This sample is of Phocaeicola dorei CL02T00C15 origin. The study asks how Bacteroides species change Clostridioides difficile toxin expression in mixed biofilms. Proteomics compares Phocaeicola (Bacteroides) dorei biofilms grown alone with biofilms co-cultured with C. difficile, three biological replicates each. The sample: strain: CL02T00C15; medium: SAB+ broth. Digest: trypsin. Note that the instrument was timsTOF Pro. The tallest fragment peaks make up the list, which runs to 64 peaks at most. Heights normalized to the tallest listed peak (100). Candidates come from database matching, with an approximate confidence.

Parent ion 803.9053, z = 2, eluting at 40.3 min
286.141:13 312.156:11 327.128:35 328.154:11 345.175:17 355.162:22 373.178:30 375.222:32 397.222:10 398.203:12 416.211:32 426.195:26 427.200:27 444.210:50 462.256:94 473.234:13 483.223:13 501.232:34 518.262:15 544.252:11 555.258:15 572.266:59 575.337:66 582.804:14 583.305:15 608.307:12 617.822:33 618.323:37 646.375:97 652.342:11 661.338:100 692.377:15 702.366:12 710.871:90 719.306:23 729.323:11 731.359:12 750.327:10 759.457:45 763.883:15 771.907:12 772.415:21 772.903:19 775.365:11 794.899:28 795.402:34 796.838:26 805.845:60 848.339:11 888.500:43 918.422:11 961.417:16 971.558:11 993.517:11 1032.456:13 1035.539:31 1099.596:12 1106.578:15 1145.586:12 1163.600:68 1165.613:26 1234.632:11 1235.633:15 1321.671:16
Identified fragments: {"y13²⁺": 661.338, "y6": 646.375, "y4": 462.256, "y14²⁺": 710.871, "y11": 1163.600, "y5": 575.337, "b7": 572.266, "b5": 444.210, "y7": 759.457, "y8": 888.500, "y12²⁺ 13C": 618.323, "b6": 501.232, "prec-NH3²⁺": 795.402, "y12²⁺": 617.822, "y3": 375.222, "y9": 1035.539, "b4": 373.178, "prec-H2O²⁺": 794.899, "b5-H2O": 426.195, "b8": 719.306, "b4-H2O": 355.162, "prec-CH4SO²⁺ 13C": 772.415, "a4": 345.175, "b10": 961.417, "y13": 1321.671, "y12 13C": 1235.633, "y10": 1106.578, "a6": 473.234, "b3": 286.141, "b11": 1032.456, "b6-H2O": 483.223, "y14-NH3²⁺": 702.366, "y11-H2O": 1145.586, "prec-CH4SO²⁺": 771.907, "y11-CH4SO": 1099.596, "y12": 1234.632, "b9": 848.339, "y13-H2O²⁺": 652.342}
Likeliest peptide: GEVSAGAM(+15.99)ELALSEVK (0.99)
Mods: oxidation on M8 | Chemical formula: C67H115N17O26S | Calculated mass: 1605.7920 Da | Intensity explained: 74% | Neutral mass: 1605.796 Da | Stretches of unproven order: G1-E2, E14-K16